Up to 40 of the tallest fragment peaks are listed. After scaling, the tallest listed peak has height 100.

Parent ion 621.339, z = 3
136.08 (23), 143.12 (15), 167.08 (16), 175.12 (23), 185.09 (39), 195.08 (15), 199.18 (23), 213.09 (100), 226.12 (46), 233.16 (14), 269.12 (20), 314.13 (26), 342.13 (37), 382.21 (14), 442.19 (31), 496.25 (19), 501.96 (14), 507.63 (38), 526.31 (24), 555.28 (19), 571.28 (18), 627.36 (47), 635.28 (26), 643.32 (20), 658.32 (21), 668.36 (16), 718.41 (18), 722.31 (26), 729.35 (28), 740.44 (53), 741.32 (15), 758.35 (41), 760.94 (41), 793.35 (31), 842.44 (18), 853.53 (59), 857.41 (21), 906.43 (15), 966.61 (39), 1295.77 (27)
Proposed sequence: [+26.0157]-EGEPQTDIIILTHITR, probability 0.85
Modified residues: an acetaldehyde adduct on the N-terminus; Matched intensity: 60%; Protein: Homoserine dehydrogenase (thrA, Q0K9F8); Organism: Cupriavidus necator; Precursor neutral mass: 1860.995 Da; Residues the ladder does not order: E1-G2, P4-Q5, T6-I8, H13-T15
Ion assignments: 175.12 (y(1)), 526.31 (y(4)), 627.36 (y(5)), 740.44 (y(6)), 853.53 (y(7)), 966.61 (y(8)), 1295.77 (y(11)), 760.94 (y(13)^2), 507.63 (y(13)^3), 213.09 (b(2)), 342.13 (b(3)), 195.08 (b(2)-H2O), 185.09 (a(2)), 314.13 (a(3)), 226.12 (int PQ), 442.19 (int PQTD), 555.28 (int PQTDI), 668.36 (int PQTDII)

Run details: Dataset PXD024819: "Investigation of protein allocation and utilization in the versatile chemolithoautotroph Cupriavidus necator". Sample organism: Cupriavidus necator H16. Experimental condition: strain: H16 (DSM 428); genome: GCA_000009285.2; material: whole cells; setting: chemostat steady state; medium: minimal medium, ammonium limitation (fructose carbon source); dilution rate: 0.25 per hour. Proteins were digested with trypsin. Which instrument and fragmentation? Q Exactive HF and HCD.